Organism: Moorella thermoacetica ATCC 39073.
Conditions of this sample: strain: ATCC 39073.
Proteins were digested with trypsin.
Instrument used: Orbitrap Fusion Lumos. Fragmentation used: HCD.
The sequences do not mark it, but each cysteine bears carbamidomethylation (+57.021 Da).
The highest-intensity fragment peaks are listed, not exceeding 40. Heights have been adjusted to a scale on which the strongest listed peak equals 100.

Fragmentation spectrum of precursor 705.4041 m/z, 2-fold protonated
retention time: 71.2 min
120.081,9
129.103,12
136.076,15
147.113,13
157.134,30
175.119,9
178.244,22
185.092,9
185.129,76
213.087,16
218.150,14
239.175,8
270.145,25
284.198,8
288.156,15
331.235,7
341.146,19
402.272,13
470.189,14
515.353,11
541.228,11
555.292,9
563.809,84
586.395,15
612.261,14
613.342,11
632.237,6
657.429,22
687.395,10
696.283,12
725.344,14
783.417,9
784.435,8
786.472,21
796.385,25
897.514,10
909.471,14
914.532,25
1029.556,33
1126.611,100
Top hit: LAVPDQEAALALAK (99%)
Chemical formula: C63H108N16O20
Calculated monoisotopic mass: 1408.7926 Da
Precursor error: +0.8 ppm
Bond coverage: 12 of 13
From protein: 4-hydroxy-3-methylbut-2-en-1-yl diphosphate synthase (flavodoxin) (ispG, Q2RJN2)
Organism: Moorella thermoacetica
Measured neutral mass: 1408.794 Da
Stretches of unproven order: L1-A2
Fragment ions:
- 147.113: y1
- 218.150: y2
- 331.235: y3
- 402.272: y4
- 515.353: y5
- 586.395: y6
- 657.429: y7
- 786.472: y8
- 914.532: y9
- 1029.556: y10
- 1126.611: y11
- 563.809: y11++
- 613.342: y12++
- 185.129: b2
- 284.198: b3
- 129.103: y1-H2O
- 555.292: y11-NH3++
- 157.134: a2
- 185.092: internal PD-CO
- 213.087: internal PD
- 341.146: internal PDQ
- 470.189: internal PDQE
- 541.228: internal PDQEA
- 612.261: internal PDQEAA